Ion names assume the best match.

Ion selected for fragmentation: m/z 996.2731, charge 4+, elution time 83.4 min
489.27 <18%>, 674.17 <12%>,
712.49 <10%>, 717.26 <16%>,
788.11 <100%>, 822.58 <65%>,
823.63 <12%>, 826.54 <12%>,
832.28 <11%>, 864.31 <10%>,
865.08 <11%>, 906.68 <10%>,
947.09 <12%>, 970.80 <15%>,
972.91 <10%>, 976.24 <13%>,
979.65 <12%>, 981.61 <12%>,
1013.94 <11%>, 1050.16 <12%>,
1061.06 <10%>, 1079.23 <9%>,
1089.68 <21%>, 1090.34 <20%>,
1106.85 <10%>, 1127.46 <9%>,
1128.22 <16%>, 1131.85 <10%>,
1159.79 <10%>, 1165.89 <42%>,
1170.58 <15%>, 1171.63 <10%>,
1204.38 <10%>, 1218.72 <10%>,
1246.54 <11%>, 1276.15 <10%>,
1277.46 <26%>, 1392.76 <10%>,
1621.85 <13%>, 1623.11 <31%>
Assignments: -
Top hit: no confident match

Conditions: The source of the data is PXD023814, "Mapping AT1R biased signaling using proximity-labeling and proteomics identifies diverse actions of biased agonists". Sample source (organism): Homo sapiens. Sample conditions: material: cells (streptavidin-enriched proximity-labeled proteins); genotype: doxycycline-inducible AT1R-APEX overexpression; extract: biotin-streptavidin enrichment; method: TMT multiplexed labeling, Orbitrap. Digestion was done with trypsin. Peptides were fragmented with CID. Fragment m/z values are accurate only to about 0.5.